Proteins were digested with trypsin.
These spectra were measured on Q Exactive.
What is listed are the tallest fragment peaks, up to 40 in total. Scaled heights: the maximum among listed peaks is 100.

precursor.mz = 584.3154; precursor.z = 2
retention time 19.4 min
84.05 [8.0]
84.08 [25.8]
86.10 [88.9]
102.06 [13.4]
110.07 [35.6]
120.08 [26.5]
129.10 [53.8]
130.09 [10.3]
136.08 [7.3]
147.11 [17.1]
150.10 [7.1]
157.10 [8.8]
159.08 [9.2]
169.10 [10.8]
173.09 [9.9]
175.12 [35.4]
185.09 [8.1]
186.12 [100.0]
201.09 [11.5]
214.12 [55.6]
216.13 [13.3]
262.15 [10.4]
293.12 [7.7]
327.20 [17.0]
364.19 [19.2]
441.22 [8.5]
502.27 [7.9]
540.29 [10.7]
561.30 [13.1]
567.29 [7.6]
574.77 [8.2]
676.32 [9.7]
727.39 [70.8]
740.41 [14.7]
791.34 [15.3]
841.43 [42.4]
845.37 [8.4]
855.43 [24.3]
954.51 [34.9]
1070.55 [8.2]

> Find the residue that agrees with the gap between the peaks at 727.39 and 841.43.
Spacing 114.04 -> asparagine (N), residue mass 114.04.

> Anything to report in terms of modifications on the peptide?
Nope.

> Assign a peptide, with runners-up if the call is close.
{"NVLNPQQAQR": "99%"}

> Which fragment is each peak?
84.05 Imm-Q-NH3 | 86.10 Imm-L/I | 175.12 y1 | 186.12 a2 | 214.12 b2 | 327.20 b3 | 364.19 y6 2+ | 502.27 y4 | 727.39 y6 | 841.43 y7 | 954.51 y8

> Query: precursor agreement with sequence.
The calculated value is m/z 584.3151, and the resulting error is +0.5 ppm.